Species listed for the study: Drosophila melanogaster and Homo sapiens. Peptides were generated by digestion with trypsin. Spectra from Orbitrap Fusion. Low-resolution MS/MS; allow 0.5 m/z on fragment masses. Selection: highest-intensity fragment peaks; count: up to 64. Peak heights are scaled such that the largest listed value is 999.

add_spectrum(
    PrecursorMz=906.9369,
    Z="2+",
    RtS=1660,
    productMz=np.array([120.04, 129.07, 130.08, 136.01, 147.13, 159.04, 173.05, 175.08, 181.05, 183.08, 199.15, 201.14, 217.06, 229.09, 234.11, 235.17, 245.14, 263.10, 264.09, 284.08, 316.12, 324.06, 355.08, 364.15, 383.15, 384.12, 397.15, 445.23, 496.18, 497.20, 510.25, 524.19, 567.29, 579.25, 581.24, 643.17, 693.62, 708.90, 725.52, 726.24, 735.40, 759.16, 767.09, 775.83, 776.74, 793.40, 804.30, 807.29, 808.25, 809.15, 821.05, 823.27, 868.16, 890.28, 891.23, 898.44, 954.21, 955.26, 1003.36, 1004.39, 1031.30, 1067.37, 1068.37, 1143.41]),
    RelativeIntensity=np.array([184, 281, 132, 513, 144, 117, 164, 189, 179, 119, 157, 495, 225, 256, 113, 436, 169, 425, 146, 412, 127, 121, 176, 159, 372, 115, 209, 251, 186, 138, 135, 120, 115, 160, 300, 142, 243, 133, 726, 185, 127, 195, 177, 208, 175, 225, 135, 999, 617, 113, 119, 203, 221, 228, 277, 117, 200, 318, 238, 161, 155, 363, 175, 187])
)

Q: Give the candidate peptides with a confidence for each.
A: VYTPGEVLM(ox)PEAGFMR
Certainty: 0.99

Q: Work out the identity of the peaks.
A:
120.04 imm(F)
136.01 imm(Y)
175.08 y1
235.17 a2
245.14 b2-H2O
263.10 b2
364.15 b3
510.25 y4
581.24 y5
725.52 y13²⁺
775.83 y14²⁺
807.29 y7
808.25 y7 M+1
954.21 y8
1067.37 y9
1068.37 y9 M+1